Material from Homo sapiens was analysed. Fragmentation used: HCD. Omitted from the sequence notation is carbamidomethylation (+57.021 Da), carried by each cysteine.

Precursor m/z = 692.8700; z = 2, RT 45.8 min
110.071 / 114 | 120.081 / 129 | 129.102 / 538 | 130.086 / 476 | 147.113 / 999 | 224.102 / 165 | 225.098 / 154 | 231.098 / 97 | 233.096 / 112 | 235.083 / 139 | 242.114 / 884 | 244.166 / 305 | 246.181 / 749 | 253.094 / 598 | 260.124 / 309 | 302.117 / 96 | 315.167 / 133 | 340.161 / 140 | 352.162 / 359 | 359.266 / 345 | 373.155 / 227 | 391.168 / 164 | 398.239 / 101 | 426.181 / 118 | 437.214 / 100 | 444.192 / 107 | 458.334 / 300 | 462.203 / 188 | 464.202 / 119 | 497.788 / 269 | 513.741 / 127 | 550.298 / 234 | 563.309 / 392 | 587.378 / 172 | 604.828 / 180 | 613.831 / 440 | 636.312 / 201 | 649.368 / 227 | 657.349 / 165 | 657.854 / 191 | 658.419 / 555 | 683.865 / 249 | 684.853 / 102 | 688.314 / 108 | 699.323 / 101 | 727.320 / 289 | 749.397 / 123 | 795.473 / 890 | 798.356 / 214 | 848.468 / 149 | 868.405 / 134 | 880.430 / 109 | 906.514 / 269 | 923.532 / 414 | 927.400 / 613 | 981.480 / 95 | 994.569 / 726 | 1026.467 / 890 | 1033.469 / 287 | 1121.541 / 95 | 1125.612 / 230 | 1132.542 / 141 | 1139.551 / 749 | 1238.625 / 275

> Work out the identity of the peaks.
y(1) +K 147.113 | y(2) +V 246.181 | y(3) +L 359.266 | y(4) +V 458.334 | y(5) +E 587.378 | y(6) +A 658.419 | y(7) +H 795.473 | y(7) 2+ 398.239 | y(8) +Q 923.532 | y(9) +A 994.569 | y(9) 2+ 497.788 | y(10) +M 1125.612 | y(10) 2+ 563.309 | y(11) 2+ +T 613.831 | y(12) 2+ +S 657.349 | b(3) +AST 260.124 | b(4) +M 391.168 | b(5) +A 462.203 | b(7) +QH 727.320 | b(8) +A 798.356 | b(9) +E 927.400 | b(9) 2+ 464.202 | b(10) +V 1026.467 | b(10) 2+ 513.741 | b(11) +L 1139.551 | b(12) +V 1238.625 | y(1)-H2O 129.102 | y(1)-NH3 130.086 | y(8)-NH3 906.514 | y(11)-H2O 2+ 604.828 | b(3)-H2O 242.114 | b(4)-H2O 373.155 | b(5)-H2O 444.192 | b(11)-H2O 1121.541 | a(7) 699.323 | precursor-H2O 2+ 683.865 | int(TM) 233.096 | int(HAEV) 437.214 | immonium H 110.071 | y(12) 2+ isotope 657.854

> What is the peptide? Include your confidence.
1. ASTMAQHAEVLVK - secure

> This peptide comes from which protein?
Histone-arginine methyltransferase CARM1 (CARM1, Q86X55), residues 215 to 227.